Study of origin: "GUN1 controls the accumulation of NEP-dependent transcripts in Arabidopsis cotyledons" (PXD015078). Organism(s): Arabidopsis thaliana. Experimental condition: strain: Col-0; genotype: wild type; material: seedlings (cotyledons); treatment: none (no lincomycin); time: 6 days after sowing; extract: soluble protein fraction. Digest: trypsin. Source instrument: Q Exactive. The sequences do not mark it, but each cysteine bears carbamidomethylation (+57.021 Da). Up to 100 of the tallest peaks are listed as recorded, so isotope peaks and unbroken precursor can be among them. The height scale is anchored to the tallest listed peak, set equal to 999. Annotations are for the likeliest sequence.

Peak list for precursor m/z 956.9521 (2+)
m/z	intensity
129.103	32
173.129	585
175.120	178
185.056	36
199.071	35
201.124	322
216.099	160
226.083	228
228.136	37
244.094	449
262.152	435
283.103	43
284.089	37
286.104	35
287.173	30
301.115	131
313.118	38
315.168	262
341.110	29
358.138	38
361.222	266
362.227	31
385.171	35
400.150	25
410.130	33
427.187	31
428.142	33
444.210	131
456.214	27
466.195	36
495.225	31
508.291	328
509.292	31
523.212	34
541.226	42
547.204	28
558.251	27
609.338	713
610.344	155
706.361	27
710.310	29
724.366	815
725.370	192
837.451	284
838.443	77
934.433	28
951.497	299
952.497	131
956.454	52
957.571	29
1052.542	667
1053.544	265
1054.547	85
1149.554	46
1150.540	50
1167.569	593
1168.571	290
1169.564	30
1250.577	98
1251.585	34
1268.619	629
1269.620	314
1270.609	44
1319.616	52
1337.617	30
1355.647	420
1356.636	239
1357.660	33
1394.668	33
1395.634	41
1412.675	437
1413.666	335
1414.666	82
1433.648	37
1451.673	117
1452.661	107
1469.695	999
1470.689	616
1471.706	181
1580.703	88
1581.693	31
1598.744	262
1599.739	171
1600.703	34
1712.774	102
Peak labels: 175.120 is y1; 262.152 is y2; 361.222 is y3; 508.291 is y4; 609.338 is y5; 724.366 is y6; 837.451 is y7; 951.497 is y8; 1052.542 is y9; 1167.569 is y10; 1268.619 is y11; 1355.647 is y12; 1412.675 is y13; 1469.695 is y14; 1598.744 is y15; 1712.774 is y16; 201.124 is b2; 315.168 is b3; 444.210 is b4; 558.251 is b6; 706.361 is y6-H2O; 1149.554 is y10-H2O; 1150.540 is y10-NH3; 1394.668 is y13-H2O; 1395.634 is y13-NH3; 1451.673 is y14-H2O; 427.187 is b4-NH3; 541.226 is b6-NH3; 173.129 is a2; 287.173 is a3; 216.099 is internal TN; 226.083 is internal NE-H2O; 228.136 is internal LN; 244.094 is internal NE; 283.103 is internal NEG-H2O; 301.115 is internal NEG; 358.138 is internal NEGG; 362.227 is y3 M+1; 509.292 is y4 M+1; 610.344 is y5 M+1; 725.370 is y6 M+1; 952.497 is y8 M+1; 1053.544 is y9 M+1; 1054.547 is y9 M+2; 1168.571 is y10 M+1; 1269.620 is y11 M+1; 1470.689 is y14 M+1; 1599.739 is y15 M+1
Best candidate: SLNEGGSTDTNIDTFVSR
Assignment confidence: 99%
Alternatives: none found
Modifications: none | Formula: C78H125N23O33 | Theoretical neutral mass: 1911.8810 Da | Matched intensity: 85% | Bond coverage: 16 of 17 | Observed mass: 1911.890 Da | Stretches of unproven order: S1-L2